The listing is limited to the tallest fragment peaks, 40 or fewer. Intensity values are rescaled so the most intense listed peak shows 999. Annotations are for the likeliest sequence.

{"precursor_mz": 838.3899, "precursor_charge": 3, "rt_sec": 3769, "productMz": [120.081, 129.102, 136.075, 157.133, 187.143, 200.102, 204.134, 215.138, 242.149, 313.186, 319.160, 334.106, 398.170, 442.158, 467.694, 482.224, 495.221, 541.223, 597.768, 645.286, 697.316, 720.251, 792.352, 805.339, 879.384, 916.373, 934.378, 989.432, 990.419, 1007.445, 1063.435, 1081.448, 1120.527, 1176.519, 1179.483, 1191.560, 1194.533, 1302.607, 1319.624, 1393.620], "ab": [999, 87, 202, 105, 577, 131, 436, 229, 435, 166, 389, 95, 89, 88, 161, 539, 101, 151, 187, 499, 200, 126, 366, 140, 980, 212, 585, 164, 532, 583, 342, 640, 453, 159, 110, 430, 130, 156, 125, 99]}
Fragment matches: 120.081 [imm F]; 129.102 [y1-18]; 136.075 [imm Y]; 187.143 [a2]; 200.102 [internal QA]; 204.134 [y2]; 215.138 [b2]; 242.149 [internal LQ]; 313.186 [internal LQA]; 319.160 [y3]; 334.106 [internal GEM[Oxidation]]; 398.170 [internal SFY]; 442.158 [internal YYD]; 482.224 [y4]; 495.221 [y8-18^2]; 645.286 [y5]; 792.352 [y6]; 805.339 [b7]; 879.384 [y7]; 916.373 [b8-18]; 934.378 [b8]; 989.432 [y8-18]; 990.419 [y8-17]; 1007.445 [y8]; 1063.435 [b9-18]; 1081.448 [b9]; 1120.527 [y9]; 1176.519 [b10-18]; 1191.560 [y10]; 1194.533 [b10]; 1302.607 [y11-17]; 1319.624 [y11]; 1393.620 [b12]
Match: TIGEM[Oxidation]EQEFLQALQSFYYDGK
Match confidence: 99%
Modified residues: oxidation on M5; Calculated monoisotopic mass: 2512.1468 Da; Explained intensity: 91%

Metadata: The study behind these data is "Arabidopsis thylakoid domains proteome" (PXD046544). Sample source (organism): Arabidopsis thaliana. Conditions of this sample: strain: Col-0; genotype: wild type; material: thylakoid stroma lamellae fraction. Protease used: trypsin. The measurements used Q Exactive as the mass spectrometer and HCD for fragmentation.